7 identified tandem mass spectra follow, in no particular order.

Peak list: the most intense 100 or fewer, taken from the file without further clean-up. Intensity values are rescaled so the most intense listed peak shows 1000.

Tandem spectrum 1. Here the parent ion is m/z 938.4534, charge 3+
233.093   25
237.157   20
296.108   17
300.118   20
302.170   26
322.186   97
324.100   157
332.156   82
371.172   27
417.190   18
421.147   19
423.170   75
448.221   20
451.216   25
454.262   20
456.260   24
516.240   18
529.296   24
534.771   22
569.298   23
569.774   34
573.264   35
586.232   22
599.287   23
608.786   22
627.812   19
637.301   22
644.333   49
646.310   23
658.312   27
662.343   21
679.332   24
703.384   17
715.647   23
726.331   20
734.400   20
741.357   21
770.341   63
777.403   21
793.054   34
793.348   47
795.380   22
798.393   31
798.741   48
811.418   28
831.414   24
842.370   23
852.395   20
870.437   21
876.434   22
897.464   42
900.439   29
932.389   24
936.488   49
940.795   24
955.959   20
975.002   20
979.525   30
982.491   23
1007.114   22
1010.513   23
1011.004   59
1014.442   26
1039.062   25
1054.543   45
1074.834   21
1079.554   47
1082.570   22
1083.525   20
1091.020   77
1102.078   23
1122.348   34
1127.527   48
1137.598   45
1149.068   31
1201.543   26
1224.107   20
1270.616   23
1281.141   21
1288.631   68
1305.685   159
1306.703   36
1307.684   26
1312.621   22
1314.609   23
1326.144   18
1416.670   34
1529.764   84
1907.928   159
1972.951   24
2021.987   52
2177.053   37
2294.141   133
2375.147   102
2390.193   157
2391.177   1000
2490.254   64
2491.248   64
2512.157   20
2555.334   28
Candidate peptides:
1. YC[+57.0215]VPLC[+57.0215]IDGNPVLLSHHNVMGDFR (confidence 0.90)
Calculated mass: 2812.3247 Da
Intensity explained: 43%
Matched peaks: 296.108 -> a2, 322.186 -> y2, 324.100 -> b2, 371.172 -> internal PLC[+57.0215], 423.170 -> b3, 599.287 -> internal PLC[+57.0215]ID, 793.348 -> b6, 811.418 -> y14(2+), 1011.004 -> y18(2+), 1091.020 -> y19(2+), 1312.621 -> y11, 1907.928 -> y17, 2294.141 -> y20, 2391.177 -> y21, 2490.254 -> y22, 2491.248 -> y22 M+1

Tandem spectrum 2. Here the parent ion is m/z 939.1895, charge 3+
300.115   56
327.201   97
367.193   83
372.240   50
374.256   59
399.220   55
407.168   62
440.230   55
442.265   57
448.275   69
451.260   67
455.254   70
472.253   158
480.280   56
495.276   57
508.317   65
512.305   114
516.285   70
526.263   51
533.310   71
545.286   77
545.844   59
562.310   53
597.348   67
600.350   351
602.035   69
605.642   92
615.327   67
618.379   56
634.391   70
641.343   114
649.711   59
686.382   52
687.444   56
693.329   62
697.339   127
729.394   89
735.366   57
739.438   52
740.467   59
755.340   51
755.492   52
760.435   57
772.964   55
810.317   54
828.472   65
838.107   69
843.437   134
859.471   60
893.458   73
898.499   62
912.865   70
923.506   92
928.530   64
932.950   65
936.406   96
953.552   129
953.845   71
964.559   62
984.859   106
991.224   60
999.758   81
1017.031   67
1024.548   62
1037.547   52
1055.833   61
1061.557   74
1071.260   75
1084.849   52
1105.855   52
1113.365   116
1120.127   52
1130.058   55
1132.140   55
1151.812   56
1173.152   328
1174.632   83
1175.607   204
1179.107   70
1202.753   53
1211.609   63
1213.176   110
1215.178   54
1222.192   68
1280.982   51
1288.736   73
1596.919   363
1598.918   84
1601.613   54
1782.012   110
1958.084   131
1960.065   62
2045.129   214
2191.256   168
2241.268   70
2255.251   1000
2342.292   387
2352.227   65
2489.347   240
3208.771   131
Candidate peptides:
1. NVIFSPLSITM[+15.9949]PLVLLAFQDKPEAR (confidence 0.90)
Calculated mass: 2814.5354 Da
Intensity explained: 37%
Matched peaks: 327.201 -> b3, 472.253 -> y4, 600.350 -> y5, 641.343 -> b6-NH3, 843.437 -> y7, 953.552 -> b9-H2O, 1061.557 -> y9, 1174.632 -> y10, 1596.919 -> y14, 1958.084 -> y17, 2045.129 -> y18, 2191.256 -> y20-CH4SO, 2255.251 -> y20, 2342.292 -> y21, 2489.347 -> y22

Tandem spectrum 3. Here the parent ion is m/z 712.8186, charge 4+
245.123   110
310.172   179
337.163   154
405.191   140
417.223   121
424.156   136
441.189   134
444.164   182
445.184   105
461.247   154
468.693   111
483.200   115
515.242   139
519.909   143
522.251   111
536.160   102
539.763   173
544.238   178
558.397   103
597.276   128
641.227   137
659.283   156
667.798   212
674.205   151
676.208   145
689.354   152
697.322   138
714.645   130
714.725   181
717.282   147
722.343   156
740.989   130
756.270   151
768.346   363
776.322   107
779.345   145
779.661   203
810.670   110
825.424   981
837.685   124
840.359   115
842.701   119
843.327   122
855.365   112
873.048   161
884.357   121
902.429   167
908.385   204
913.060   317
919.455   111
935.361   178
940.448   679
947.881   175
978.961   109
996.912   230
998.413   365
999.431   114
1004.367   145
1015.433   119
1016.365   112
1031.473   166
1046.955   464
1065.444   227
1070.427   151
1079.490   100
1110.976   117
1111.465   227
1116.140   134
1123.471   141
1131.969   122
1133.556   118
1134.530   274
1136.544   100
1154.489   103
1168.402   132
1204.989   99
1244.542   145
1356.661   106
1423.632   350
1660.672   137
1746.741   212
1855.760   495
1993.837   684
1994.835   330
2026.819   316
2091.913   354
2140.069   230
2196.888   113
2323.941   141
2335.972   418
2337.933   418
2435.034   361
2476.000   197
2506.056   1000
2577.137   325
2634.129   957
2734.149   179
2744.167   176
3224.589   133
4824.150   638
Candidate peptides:
1. LTGAAVDEVHC[+57.0215]C[+57.0215]SQWGHDFRPDYK (confidence 0.99)
Calculated mass: 2847.2493 Da
Intensity explained: 34%
Matched peaks: 310.172 -> y2, 522.251 -> y4, 536.160 -> internal C[+57.0215]C[+57.0215]SQ, 659.283 -> y22(4+), 740.989 -> y17(3+), 768.346 -> y12(2+), 825.424 -> y6, 940.448 -> y7, 996.912 -> y15(2+), 1110.976 -> y17(2+), 1134.530 -> y9, 1244.542 -> y20-H2O(2+), 1855.760 -> y14, 2091.913 -> y16, 2335.972 -> y18, 2435.034 -> y19, 2506.056 -> y20, 2577.137 -> y21, 2634.129 -> y22

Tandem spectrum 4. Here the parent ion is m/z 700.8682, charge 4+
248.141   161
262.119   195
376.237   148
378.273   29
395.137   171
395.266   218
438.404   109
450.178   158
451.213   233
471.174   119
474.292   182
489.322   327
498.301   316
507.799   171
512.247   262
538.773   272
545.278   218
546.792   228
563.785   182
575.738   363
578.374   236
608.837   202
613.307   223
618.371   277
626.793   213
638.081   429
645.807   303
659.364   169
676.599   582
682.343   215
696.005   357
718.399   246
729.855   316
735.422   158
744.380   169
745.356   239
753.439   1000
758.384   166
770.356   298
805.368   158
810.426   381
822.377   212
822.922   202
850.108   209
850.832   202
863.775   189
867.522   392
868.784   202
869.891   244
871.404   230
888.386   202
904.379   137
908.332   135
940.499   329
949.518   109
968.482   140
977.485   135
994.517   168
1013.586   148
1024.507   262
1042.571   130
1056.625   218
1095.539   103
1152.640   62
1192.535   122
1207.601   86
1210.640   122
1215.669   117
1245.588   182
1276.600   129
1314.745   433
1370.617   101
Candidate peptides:
1. VPGQQTRLPDYC[+57.0215]AVAMFIHQLLSR (confidence 0.90)
Calculated mass: 2799.4313 Da
Intensity explained: 18%
Matched peaks: 498.301 -> y8-H2O(2+), 546.792 -> b10(2+), 735.422 -> y6-H2O, 753.439 -> y6, 868.784 -> y22(3+), 1013.586 -> y8, 1024.507 -> b18(2+), 1215.669 -> y10, 1314.745 -> y11

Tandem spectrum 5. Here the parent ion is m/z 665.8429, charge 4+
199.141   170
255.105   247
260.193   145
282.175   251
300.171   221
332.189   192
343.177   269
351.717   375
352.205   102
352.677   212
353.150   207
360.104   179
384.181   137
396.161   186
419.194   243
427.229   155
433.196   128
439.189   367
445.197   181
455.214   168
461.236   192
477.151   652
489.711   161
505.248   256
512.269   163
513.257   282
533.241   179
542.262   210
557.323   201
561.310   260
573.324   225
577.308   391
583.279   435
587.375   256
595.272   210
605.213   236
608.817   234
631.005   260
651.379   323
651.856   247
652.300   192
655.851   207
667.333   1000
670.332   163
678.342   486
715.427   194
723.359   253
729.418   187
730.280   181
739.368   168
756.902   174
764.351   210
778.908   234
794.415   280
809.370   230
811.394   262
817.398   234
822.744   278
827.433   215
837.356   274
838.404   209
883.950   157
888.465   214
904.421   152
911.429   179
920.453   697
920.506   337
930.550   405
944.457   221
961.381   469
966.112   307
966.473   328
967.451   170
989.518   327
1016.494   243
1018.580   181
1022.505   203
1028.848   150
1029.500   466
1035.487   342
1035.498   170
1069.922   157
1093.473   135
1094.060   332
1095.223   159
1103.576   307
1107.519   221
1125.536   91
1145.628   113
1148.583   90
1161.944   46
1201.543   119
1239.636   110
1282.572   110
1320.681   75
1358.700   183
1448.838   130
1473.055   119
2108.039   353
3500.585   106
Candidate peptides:
1. VVAFHESGHALVGWLLEHTEAVMK (confidence 0.90)
Calculated mass: 2659.3581 Da
Intensity explained: 10%
Matched peaks: 199.141 -> b2, 577.308 -> y5, 631.005 -> y17(3+), 670.332 -> y11-NH3(2+), 678.342 -> y6, 756.902 -> y13(2+), 944.457 -> y8, 989.518 -> y18(2+), 1035.498 -> b10, 1148.583 -> b11

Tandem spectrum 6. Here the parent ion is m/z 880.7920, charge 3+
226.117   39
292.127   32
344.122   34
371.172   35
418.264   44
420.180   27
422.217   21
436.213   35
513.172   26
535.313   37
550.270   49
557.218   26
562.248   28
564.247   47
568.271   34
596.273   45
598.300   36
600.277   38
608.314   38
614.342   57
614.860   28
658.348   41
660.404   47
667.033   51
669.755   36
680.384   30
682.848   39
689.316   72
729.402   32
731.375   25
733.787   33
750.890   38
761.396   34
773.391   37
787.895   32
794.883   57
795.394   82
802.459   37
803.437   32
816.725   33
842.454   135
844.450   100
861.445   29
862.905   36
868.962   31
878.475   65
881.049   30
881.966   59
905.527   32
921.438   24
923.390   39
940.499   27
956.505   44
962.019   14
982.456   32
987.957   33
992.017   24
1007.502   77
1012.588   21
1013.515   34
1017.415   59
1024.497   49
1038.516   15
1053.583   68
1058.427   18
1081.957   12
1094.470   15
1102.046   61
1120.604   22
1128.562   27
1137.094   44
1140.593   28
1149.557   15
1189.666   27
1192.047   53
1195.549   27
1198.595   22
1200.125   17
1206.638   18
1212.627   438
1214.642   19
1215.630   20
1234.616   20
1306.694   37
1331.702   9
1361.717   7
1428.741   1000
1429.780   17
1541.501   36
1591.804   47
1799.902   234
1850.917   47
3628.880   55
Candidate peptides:
1. VKNNLC[+57.0215]LPIC[+57.0215]PPNIESMEILGTK (confidence 0.90)
Calculated mass: 2639.3485 Da
Intensity explained: 42%
Matched peaks: 371.172 -> internal C[+57.0215]LP, 418.264 -> y4, 598.300 -> b10-NH3(2+), 660.404 -> y6, 794.883 -> y14(2+), 842.454 -> b7, 861.445 -> y8-NH3, 878.475 -> y8, 956.505 -> y17(2+), 982.456 -> b17-NH3(2+), 1007.502 -> y9, 1120.604 -> y10, 1198.595 -> y21-NH3(2+), 1212.627 -> b10, 1234.616 -> y11, 1331.702 -> y12, 1428.741 -> y13

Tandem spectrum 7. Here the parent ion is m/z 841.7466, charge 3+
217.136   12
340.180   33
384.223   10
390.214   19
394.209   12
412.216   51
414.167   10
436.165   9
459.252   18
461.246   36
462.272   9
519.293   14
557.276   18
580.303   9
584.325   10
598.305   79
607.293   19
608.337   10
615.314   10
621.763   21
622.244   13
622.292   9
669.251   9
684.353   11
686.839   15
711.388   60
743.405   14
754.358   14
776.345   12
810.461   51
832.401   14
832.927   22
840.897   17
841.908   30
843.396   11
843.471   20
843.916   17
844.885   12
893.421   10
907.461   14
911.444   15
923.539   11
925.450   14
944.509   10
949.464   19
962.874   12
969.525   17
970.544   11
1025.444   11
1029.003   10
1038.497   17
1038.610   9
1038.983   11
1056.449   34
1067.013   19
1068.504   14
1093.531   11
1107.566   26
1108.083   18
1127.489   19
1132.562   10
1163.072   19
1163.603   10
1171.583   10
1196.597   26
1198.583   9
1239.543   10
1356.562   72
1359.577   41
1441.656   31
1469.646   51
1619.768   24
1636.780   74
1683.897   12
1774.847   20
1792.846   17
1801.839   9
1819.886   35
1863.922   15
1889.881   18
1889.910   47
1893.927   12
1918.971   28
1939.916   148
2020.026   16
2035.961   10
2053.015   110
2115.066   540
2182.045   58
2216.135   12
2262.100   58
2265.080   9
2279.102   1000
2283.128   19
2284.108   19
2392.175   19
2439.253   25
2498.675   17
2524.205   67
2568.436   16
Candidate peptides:
1. MLPELFQC[+57.0215]HGSADNLVLHAWGK (confidence 0.99)
Calculated mass: 2522.2199 Da
Intensity explained: 47%
Matched peaks: 217.136 -> a2, 390.214 -> y3, 436.165 -> internal FQC[+57.0215], 461.246 -> y4, 462.272 -> y8(2+), 519.293 -> y9(2+), 598.305 -> y5, 615.314 -> internal PELFQ, 684.353 -> y13(2+), 711.388 -> y6, 810.461 -> y7, 923.539 -> y8, 1196.597 -> y21(2+), 1774.847 -> y16-H2O, 1792.846 -> y16, 1939.916 -> y17, 2035.961 -> y18-NH3, 2053.015 -> y18, 2182.045 -> y19, 2262.100 -> y20-NH3, 2279.102 -> y20, 2392.175 -> y21

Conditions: Organism: Mus musculus. enzyme=trypsin. The measurements were made on timsTOF Pro. Fragment peaks have been charge-reduced to 1+ wherever their charge could be determined.